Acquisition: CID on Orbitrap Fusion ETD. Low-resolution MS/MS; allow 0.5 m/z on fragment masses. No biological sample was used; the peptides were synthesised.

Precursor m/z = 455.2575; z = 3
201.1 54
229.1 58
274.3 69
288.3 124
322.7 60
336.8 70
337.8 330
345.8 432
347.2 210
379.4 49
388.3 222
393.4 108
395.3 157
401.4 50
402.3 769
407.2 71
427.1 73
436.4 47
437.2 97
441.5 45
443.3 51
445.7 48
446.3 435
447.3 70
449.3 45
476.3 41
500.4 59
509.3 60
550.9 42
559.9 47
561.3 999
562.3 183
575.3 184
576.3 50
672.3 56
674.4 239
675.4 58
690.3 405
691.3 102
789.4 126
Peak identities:
229.1  y2-NH3
288.3  b6^2
337.8  y6^2
345.8  b7^2
347.2  y3
393.4  b8-H2O^2
395.3  y7^2
402.3  b8^2
407.2  b4
446.3  y4
447.3  y4+i
476.3  a5
509.3  b10^2
559.9  b11^2
561.3  y5
562.3  y5+i
575.3  b6
576.3  b6+i
672.3  b7-H2O
674.4  y6
675.4  y6+i
690.3  b7
691.3  b7+i
789.4  y7
Peptide matches:
1. GIHVPADLDVTVK (firm, 99%)
Mods: none
Mass error: -0.0 ppm
Bonds covered: 7 of 12
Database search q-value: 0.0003
Observed mass: 1362.751 Da